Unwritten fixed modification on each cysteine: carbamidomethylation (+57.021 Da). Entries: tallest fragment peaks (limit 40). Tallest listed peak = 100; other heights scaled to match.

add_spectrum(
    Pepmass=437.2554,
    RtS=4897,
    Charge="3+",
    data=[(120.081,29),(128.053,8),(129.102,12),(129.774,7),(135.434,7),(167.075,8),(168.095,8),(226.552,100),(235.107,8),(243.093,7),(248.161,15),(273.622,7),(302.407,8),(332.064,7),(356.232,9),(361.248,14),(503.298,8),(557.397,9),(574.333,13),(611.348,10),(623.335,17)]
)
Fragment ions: y2 +TK (248.161) | y3 +L (361.248) | y5 +DF (623.335) | b3 +NKL (356.232) | b4 +F (503.298) | b5 +A (574.333) | y1-H2O (129.102) | F immonium (120.081)
Rank 1: NKLFALDFLTK (confident)
Theoretical neutral mass: 1308.7442 Da | Precursor error: +0.2 ppm | Cleavages seen: 6 of 10 | Organism: Fervidobacterium changbaicum | Measured neutral mass: 1308.744 Da

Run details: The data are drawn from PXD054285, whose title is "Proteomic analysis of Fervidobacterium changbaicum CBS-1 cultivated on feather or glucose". The specimen is from Fervidobacterium changbaicum. Conditions of this sample: strain: CBS-1; genome: CP026721. Proteins were subjected to digestion with trypsin. Instrument of acquisition: Orbitrap Exploris 480.